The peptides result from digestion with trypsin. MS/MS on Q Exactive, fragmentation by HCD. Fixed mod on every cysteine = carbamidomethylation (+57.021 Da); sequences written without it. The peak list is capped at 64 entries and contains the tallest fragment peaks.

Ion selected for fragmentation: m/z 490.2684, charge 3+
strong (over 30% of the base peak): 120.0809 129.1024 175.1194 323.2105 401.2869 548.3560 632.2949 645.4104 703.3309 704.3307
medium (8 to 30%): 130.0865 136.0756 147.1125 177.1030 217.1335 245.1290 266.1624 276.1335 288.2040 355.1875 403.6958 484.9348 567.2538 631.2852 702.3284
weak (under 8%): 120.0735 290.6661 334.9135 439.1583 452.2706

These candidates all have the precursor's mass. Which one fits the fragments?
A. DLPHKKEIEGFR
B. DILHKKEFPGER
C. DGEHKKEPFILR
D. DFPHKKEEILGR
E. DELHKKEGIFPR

Answer C: DGEHKKEPFILR. How many b and y ions does each candidate match? 1 for A, 1 for B, 8 for C, 1 for D and 1 for E.

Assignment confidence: firm, 99%
Fragment assignments: 120.08 immonium F | 175.12 y(1) | 217.13 internal PF-28 | 245.13 internal PF | 266.16 internal HK | 288.20 y(2) | 323.21 y(5)^2 | 401.29 y(3) | 403.70 b(7)-18^2 | 439.16 b(4) | 548.36 y(4) | 567.25 b(5) | 645.41 y(5)